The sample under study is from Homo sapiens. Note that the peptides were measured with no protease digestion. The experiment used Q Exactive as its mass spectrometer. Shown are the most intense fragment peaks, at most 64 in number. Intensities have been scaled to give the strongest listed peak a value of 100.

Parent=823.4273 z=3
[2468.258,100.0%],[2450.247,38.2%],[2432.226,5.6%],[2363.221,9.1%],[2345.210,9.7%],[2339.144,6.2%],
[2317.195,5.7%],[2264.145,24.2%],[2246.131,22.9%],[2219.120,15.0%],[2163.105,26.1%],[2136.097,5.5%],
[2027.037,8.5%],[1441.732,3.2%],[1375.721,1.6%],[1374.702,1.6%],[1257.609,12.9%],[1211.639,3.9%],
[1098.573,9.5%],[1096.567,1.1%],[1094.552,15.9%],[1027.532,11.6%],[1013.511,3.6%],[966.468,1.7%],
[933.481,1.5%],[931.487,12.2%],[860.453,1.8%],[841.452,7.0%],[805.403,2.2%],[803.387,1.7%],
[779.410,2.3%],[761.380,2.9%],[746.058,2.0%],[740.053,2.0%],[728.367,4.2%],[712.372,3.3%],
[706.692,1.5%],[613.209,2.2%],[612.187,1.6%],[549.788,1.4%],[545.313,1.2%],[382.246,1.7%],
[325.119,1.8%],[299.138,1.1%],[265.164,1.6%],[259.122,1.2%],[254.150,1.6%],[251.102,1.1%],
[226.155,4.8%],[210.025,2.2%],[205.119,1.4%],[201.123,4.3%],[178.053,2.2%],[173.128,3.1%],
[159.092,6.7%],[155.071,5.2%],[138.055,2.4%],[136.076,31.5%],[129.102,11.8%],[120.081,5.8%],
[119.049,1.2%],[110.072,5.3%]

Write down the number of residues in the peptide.
21 amino acid residues.

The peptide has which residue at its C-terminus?
S, that is, serine.

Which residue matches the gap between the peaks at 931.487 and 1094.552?
Observed 163.065, residue mass 163.063, matched to tyrosine (Y).

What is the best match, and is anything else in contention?
#1 KPGVYTDVAYYLAWIREHTVS (99%)

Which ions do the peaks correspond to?
imm H	110.072
imm Y	136.076
imm W	159.092
TV-CO internal	173.128
TV internal	201.123
y2	205.119
b2	226.155
PGV internal	254.150
b3-H2O	265.164
b4	382.246
b5	545.313
y9(2+)	549.788
b13-H2O(2+)	712.372
y6	728.367
b7	761.380
b14-H2O(2+)	805.403
y7	841.452
b8	860.453
b9	931.487
b17(2+)	1013.511
y8	1027.532
b10	1094.552
y9	1098.573
y10	1211.639
b11	1257.609
y11	1374.702
b13	1441.732
b18	2163.105
b19-H2O	2246.131
b19	2264.145
b20-H2O	2345.210
b20	2363.221
parent	2468.258

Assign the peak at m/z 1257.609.
The peak at m/z 1257.609 is the ion b11, which here means the first 11 residues (KPGVYTDVAYY), charge 1+.

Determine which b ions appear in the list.
b2, b4, b5, b7, b8, b9, b10, b11, b13, b17, b18, b19 and b20.